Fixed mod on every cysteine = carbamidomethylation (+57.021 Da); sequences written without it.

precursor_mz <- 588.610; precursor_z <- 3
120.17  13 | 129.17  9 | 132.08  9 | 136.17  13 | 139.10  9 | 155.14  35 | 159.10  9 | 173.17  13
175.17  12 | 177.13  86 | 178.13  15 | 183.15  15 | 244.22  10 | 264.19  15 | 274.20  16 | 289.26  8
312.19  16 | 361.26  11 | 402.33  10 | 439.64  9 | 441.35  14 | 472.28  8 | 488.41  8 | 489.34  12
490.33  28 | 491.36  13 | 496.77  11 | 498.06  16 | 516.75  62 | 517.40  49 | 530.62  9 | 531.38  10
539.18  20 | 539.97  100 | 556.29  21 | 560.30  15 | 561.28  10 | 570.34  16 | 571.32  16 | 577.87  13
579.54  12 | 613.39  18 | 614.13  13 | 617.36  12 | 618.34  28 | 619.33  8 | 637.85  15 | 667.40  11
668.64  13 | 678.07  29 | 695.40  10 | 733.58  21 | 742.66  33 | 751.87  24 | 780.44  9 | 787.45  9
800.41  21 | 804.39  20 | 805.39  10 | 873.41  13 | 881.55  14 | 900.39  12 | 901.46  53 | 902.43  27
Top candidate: S(ph)IEEACLTLQHLNR
Confidence: high
Modifications: phosphorylation on S1; Theoretical neutral mass: 1762.8073 Da; Matched intensity: 20%; Cleavages seen: 10 of 13; Protein: Microtubule-associated protein 1A (MAP1A, P78559); Residues: 155-168; Organism: Homo sapiens; Neutral mass: 1762.808 Da; Residues the ladder does not order: S1-I2, E4-A5, Q10-H11
Fragment ions:
175.17 y1
183.15 b2-H3PO4
289.26 y2
312.19 b3-H3PO4
402.33 y3
498.06 y8++
539.18 b4 or y4
556.29 precursor-H3PO4+++
577.87 y9++
613.39 y10++ or b10++
667.40 y5
678.07 y11++
742.66 y12++
780.44 y6
881.55 y7

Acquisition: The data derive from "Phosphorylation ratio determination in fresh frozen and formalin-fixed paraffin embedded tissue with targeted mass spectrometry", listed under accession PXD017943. Taxon: Homo sapiens. Experimental condition: material: fresh frozen brain tissue; clinical group: normal brain. Measured on Orbitrap Fusion Lumos. MS2 resolution: low (0.5 m/z tolerance).